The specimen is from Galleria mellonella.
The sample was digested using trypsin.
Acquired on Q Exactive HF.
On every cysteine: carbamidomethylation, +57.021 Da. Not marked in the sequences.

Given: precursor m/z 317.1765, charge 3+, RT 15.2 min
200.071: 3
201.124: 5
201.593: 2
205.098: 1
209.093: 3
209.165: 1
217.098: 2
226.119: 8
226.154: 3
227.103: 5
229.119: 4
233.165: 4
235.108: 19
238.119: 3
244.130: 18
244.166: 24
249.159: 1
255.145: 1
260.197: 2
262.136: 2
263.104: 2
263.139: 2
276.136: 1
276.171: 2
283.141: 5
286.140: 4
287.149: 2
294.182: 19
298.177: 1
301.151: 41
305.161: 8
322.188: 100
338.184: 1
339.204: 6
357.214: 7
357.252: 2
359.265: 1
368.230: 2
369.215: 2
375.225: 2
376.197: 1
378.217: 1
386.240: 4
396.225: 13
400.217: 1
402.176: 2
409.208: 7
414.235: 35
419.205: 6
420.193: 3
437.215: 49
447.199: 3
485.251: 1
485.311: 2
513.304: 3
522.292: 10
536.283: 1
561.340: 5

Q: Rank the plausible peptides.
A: KDLGVDFR, probability 0.98

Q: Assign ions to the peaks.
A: 322.188 y2+ | 437.215 y3+ | 414.235 b4+ | 235.108 internal-DF-CO | 244.130 b2+ | 396.225 b4-H2O+ | 305.161 y2-NH3+ | 226.119 b2-H2O+ | 357.214 b3+ | 419.205 y3-H2O+ | 339.204 b3-H2O+ | 227.103 b2-NH3+ | 201.124 internal-DL-CO | 386.240 a4+ | 229.119 internal-DL | 286.140 internal-DLG | 513.304 b5+ | 263.104 internal-DF | 485.311 a5+ | 536.283 y4+

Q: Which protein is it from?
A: Basic juvenile hormone-suppressible protein 2-like (LOC113516016, A0A6J1WMG8), residues 658 to 665.

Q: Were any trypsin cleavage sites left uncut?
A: missed=1; after K1.